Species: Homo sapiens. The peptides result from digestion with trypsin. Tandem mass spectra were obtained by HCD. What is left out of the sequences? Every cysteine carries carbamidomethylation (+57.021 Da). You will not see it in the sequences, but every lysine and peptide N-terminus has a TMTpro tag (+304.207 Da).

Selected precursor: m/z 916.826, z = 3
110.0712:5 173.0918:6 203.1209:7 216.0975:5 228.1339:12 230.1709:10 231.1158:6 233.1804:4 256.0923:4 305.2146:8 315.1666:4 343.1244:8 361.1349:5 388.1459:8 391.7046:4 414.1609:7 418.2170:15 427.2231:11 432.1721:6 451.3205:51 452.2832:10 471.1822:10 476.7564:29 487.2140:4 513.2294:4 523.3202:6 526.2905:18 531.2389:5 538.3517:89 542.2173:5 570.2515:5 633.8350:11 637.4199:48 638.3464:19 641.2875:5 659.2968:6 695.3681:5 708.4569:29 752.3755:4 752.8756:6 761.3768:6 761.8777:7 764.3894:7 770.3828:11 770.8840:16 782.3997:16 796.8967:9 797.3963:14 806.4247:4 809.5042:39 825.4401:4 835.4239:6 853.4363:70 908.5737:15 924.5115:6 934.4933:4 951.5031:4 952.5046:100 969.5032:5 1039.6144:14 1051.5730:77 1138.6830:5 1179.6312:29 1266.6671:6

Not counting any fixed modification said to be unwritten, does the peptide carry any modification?
Modifications to report: none.

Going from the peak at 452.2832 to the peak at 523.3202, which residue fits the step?
The gap comes to 71.0370. The residue that fits is alanine (A), residue mass 71.0371.

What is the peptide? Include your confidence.
FADGSAVVQSGDTAVMVTAVSK
Assignment confidence: 0.99

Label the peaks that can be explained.
952.5046  b_7
538.3517  y_2
1051.5730  b_8
853.4363  b_6
451.3205  y_1
637.4199  y_3
809.5042  y_5
1179.6312  b_9
708.4569  y_4
638.3464  b_3
782.3997  b_5
908.5737  y_6
1039.6144  y_7
228.1339  internal-VQ
452.2832  b_1
305.2146  cleaved tag
388.1459  internal-QSGD
203.1209  internal-VM-CO
764.3894  b_5-H2O
1266.6671  b_10
835.4239  b_6-H2O
231.1158  internal-VM
523.3202  b_2
924.5115  a_7
173.0918  internal-TA
695.3681  b_4
1138.6830  y_8
216.0975  internal-QS
361.1349  internal-SGDT
825.4401  a_6
934.4933  b_7-H2O
315.1666  internal-VQS